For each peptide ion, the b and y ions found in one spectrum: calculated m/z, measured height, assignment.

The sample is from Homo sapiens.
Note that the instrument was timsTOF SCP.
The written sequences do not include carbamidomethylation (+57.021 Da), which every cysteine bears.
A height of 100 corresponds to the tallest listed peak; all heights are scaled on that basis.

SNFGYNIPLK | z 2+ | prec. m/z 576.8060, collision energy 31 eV
[260.197,42] = y2
[349.151,36] = b3
[357.250,100] = y3
[406.172,39] = b4
[470.334,28] = y4
[569.235,7] = b5
[584.377,55] = y5
[747.440,70] = y6
[796.362,12] = b7
[804.461,84] = y7
[951.530,45] = y8
[1065.573,10] = y9

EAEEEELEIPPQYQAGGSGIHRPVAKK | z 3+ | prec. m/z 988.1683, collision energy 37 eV
[330.130,41] = b3
[459.172,66] = b4
[588.215,74] = b5
[830.341,63] = b7
[946.018,100] = y18++
[959.384,43] = b8
[1072.468,45] = b9

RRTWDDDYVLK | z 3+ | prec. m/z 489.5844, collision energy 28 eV
[260.197,35] = y2
[358.185,38] = b5++
[473.212,100] = b7++
[554.744,82] = b8++
[604.278,28] = b9++
[660.820,23] = b10++
[1108.481,4] = b8

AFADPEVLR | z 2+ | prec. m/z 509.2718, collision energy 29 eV
[288.203,38] = y2
[387.271,14] = y3
[405.177,44] = b4
[516.314,53] = y4
[613.367,100] = y5
[728.394,34] = y6
[799.431,32] = y7
[946.499,38] = y8

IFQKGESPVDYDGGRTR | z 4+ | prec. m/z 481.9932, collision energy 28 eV
[389.218,36] = b3
[412.704,32] = y7++
[432.268,34] = y3
[470.218,100] = y8++
[519.752,38] = y9++
[546.311,42] = y5
[568.278,47] = y10++
[611.794,54] = y11++
[704.826,41] = y13++
[1135.549,20] = y10

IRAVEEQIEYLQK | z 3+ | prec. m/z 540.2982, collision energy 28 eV
[275.171,52] = y2
[388.255,71] = y3
[551.319,100] = y4
[569.341,34] = b5
[616.320,31] = b10++
[680.361,26] = y5
[698.383,16] = b6
[736.891,67] = b12++
[753.402,49] = y12++
[826.442,76] = b7

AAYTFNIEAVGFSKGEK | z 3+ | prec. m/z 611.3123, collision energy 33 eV
[461.272,43] = y4
[526.275,49] = y10++
[548.304,100] = y5
[582.817,64] = y11++
[639.838,52] = y12++
[752.394,75] = y7
[763.896,68] = y14++
[851.462,16] = y8
[922.499,59] = y9
[1051.542,49] = y10

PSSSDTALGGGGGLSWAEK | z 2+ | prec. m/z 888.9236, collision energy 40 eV
[347.193,26] = y3
[359.156,23] = b4
[474.183,37] = b5
[533.272,27] = y4
[575.231,63] = b6
[620.304,29] = y5
[646.268,100] = b7
[759.352,47] = b8
[847.431,51] = y8
[873.395,36] = b10
[930.416,6] = b11
[1018.495,27] = y11
[1131.579,36] = y12
[1157.543,22] = b14

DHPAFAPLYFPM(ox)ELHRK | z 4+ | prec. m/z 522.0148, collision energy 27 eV
[253.093,77] = b2
[421.183,71] = b4
[440.273,71] = y3
[463.747,98] = y7++
[537.282,87] = y8++
[568.251,100] = b5
[618.813,86] = y9++
[639.289,73] = b6
[849.425,52] = b8

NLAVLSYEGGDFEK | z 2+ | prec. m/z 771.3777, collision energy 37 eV
[299.171,100] = b3
[398.240,33] = b4
[423.224,6] = y3
[511.324,35] = b5
[598.356,19] = b6
[944.400,42] = y8
[1031.432,79] = y9
[1243.584,5] = y11
[1266.600,9] = b12
[1395.643,7] = b13

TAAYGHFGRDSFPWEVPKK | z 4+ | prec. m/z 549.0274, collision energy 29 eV
[244.129,44] = b3
[372.261,100] = y3
[442.255,98] = y7++
[471.329,64] = y4
[515.790,64] = y8++
[559.306,61] = y9++
[582.265,49] = b11++
[600.372,96] = y5
[655.799,77] = b12++
[704.326,60] = b13++
[723.380,58] = y12++
[748.341,62] = b7
[786.451,47] = y6
[796.915,55] = y13++
[797.365,62] = b14++
[861.887,65] = b15++
[883.504,37] = y7
[893.955,12] = y15++
[911.421,62] = b16++
[975.487,42] = y16++

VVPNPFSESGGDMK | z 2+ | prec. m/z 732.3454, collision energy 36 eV
[278.153,10] = y2
[450.202,47] = y4
[507.223,36] = y5
[594.255,71] = y6
[723.298,100] = y7
[810.330,45] = y8
[957.398,65] = y9
[1054.451,73] = y10
[1168.494,54] = y11

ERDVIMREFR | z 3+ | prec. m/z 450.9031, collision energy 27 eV
[286.151,5] = b2
[322.187,32] = y2
[369.689,56] = y5++
[401.178,88] = b3
[426.231,84] = y6++
[450.740,50] = b7++
[451.230,100] = y3
[475.766,27] = y7++
[500.246,63] = b4
[515.261,5] = b8++
[533.279,51] = y8++
[588.795,40] = b9++
[607.331,32] = y4
[613.330,37] = b5
[738.372,15] = y5
[744.371,32] = b6

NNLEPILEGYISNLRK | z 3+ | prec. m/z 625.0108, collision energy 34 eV
[342.177,49] = b3
[416.298,65] = y3
[447.264,100] = y7++
[471.220,44] = b4
[530.341,77] = y4
[617.373,31] = y5
[653.380,73] = y11++
[681.357,42] = b6
[701.906,46] = y12++
[730.457,38] = y6
[766.428,34] = y13++
[822.970,73] = y14++
[950.542,46] = y8
[980.505,16] = b9
[1079.584,44] = y9
[1192.668,28] = y10